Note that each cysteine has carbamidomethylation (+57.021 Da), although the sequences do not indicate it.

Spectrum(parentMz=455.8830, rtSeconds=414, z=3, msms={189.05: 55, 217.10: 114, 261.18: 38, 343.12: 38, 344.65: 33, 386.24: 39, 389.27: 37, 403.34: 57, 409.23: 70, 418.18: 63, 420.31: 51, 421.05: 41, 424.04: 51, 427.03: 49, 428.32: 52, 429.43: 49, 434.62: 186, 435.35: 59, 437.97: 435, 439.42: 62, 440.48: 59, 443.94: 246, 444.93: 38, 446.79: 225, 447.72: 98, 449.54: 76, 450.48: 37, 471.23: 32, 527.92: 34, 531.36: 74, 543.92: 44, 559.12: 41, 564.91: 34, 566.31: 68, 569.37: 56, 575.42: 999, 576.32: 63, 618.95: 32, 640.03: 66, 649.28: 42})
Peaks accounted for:
| m/z | ion |
|---|---|
| 189.05 | a2+ |
| 217.10 | b2+ |
| 389.27 | y3+ |
| 531.36 | y5+ |
| 575.42 | y10++ |
Leading candidate: SEAREDM[Oxidation]AALEK
Confidence: 0.98
Other possibilities: none close
Modifications: oxidation on M7; Molecular formula: C54H92N16O23S; Backbone bonds with an ion: 3 of 11; Neutral mass: 1364.627 Da; Order not shown by the fragments: S1-E2, A3-M7, L10-K12

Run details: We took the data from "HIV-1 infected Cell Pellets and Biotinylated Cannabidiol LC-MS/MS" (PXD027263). Sampled organism(s): Homo sapiens. The study asks whether cannabidiol (CBD) acts on autophagy in HIV-1 infected myeloid cells. Lysates of HIV-1 infected U1 monocytes and PMA-differentiated U1 macrophages were pulled down with biotinylated CBD or D-biotin control on streptavidin beads, washed at low (TNE50) or high (TNE300) salt, and bound proteins were identified by LC-MS/MS. Cell lysates incubated with biotinylated CBD or D-biotin, streptavidin-Sepharose pull-down, TNE50/TNE300 washes; on-bead reduction, alkylation, trypsin digest, ZipTip; nanoLC C18 60 min gradient, Orbitrap Fusion DDA with CID. Digestion protease: trypsin. Instrument = Orbitrap Fusion; fragmentation = CID. MS2 resolution: low (0.5 m/z tolerance).